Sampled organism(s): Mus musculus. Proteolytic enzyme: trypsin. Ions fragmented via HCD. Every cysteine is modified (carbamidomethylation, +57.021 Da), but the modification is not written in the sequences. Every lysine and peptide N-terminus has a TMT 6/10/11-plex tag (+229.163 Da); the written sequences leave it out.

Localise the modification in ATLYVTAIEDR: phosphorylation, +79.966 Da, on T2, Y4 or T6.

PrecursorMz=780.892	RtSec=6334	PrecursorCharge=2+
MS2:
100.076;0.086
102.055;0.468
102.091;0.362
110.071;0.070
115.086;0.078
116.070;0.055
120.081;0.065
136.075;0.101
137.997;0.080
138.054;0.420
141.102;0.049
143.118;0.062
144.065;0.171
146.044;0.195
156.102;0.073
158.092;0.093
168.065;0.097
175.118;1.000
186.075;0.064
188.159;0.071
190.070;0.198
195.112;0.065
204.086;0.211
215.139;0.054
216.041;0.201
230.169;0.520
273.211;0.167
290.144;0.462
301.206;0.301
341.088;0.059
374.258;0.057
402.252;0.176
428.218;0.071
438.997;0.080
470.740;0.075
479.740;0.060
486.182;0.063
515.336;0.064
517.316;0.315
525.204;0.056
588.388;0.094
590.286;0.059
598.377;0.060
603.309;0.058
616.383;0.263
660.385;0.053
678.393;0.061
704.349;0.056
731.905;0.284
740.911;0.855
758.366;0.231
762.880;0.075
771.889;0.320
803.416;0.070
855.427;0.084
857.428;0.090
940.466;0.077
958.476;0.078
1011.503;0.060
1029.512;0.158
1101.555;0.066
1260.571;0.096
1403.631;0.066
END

ATLY(ph)VTAIEDR, modified at Y4. There is a fit between b2 at 402.252 and b3 at 515.336 and Y4, and none between b2 at 402.252 and b3 at 515.336 and T2. Agreement with b4 at 758.366, y7 at 803.416 and b5 at 857.428 is found for Y4 but not for T6.

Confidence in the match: 99%
Interpreted peaks: imm E = 102.055, imm Y = 136.075, y1-17 = 158.092, y1 = 175.118, imm Y(ph) = 216.041, intact tag = 230.169, a1 = 273.211, y2 = 290.144, b1 = 301.206, a2 = 374.258, b2 = 402.252, b3 = 515.336, y5 = 603.309, y6 = 704.349, precursor-98^2 = 731.905, b4 = 758.366, precursor-18^2 = 771.889, y7 = 803.416, b5 = 857.428, b6-18 = 940.466, b6 = 958.476, b7-18 = 1011.503, b7 = 1029.512, y10 = 1260.571